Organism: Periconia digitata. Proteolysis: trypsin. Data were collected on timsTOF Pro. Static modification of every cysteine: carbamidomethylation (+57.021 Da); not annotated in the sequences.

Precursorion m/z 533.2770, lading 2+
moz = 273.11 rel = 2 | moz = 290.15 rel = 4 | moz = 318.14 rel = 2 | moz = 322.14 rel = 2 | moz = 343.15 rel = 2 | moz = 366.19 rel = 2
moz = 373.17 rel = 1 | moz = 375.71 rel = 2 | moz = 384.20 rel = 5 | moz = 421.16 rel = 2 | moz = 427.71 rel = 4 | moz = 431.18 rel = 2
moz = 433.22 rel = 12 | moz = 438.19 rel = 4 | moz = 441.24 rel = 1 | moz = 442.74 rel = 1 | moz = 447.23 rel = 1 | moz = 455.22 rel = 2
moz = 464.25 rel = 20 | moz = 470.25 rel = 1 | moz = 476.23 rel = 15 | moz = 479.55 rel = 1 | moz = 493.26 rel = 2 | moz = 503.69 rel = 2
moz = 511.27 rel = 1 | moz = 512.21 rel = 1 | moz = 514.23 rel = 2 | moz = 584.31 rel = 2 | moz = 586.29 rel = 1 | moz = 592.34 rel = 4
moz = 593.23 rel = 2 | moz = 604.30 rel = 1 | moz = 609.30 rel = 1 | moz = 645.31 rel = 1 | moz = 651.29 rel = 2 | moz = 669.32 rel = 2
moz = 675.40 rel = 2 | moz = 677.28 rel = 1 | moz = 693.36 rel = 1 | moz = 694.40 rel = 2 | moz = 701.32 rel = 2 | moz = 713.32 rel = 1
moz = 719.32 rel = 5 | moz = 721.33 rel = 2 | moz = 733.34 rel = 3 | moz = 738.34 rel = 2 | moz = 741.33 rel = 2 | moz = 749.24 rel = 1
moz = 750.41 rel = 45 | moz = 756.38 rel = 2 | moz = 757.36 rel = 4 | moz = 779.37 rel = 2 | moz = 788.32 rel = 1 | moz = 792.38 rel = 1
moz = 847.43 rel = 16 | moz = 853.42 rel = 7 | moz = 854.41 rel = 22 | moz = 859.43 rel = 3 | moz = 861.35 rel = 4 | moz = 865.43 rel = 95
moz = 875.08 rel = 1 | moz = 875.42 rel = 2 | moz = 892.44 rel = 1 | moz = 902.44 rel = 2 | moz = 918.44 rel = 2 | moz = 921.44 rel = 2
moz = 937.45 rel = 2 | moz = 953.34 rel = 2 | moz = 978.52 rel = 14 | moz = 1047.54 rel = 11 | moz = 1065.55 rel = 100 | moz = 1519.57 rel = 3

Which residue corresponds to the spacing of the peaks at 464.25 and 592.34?
The distance between the peaks is 128.09, which fits the residue mass of lysine (K), 128.09.

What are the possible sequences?
SLDGTKPGYK [confident]

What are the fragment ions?
b4 = 373.17, y7++ = 375.71, y8++ = 433.22, y4-NH3 = 447.23, y4 = 464.25, b6-H2O = 584.31, y5 = 592.34, y7 = 750.41, b8 = 756.38, y8-H2O = 847.43, y8 = 865.43, y9 = 978.52, p = 1065.55

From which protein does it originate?
Glucose-6-phosphate 1-dehydrogenase (PDIGIT_LOCUS6384, A0A9W4UBU6), residues 304 to 313.

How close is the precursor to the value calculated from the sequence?
Compared with the calculated m/z (533.2824), the error amounts to -10.1 ppm.